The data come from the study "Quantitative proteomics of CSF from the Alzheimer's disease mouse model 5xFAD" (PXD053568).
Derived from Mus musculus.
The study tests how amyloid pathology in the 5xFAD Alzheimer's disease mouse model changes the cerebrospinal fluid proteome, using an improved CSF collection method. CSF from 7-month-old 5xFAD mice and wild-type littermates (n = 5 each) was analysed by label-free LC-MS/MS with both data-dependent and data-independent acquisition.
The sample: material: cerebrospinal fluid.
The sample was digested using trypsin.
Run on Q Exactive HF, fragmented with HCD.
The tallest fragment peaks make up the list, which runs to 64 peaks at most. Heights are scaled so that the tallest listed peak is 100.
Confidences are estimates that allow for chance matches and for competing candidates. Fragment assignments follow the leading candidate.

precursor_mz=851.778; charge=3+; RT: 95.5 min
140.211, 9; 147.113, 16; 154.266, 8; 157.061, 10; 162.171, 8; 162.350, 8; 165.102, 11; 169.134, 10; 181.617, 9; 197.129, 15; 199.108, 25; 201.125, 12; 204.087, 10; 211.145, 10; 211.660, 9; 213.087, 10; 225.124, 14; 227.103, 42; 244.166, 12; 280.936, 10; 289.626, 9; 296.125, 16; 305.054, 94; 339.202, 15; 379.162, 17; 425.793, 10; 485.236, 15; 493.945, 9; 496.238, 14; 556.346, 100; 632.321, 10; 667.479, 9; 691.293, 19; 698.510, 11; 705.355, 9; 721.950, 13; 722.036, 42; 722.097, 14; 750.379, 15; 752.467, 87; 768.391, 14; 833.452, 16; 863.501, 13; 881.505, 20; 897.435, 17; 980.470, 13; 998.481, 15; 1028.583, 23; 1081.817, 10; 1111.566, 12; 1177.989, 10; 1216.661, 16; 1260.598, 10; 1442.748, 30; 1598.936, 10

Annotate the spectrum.
147.113: y1
169.134: internal PV-CO
197.129: internal PV
199.108: internal PE-CO
201.125: y2-NH3
211.145: internal LP
225.124: b2-NH3
227.103: internal PE
339.202: internal PIQ
485.236: b4
556.346: y5
691.293: internal PESTFE
750.379: b7-H2O
752.467: y7
768.391: b7
863.501: y8-H2O
881.505: y8
897.435: b8
980.470: b9-H2O
998.481: b9
1028.583: y9
1111.566: b10
1216.661: y11
1442.748: y13

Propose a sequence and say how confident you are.
QLENPSVETLPESTFEPVPIQAK (near certain)

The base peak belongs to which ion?
m/z 556.346: y5, the last 5 residues (PIQAK), charge 1+.

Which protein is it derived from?
Angiotensinogen (Agt, P11859), residues 44 to 66.

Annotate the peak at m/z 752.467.
m/z 752.467 is y7: the last 7 residues (PVPIQAK), charge 1+.

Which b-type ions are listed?
b4, b7, b8, b9 and b10.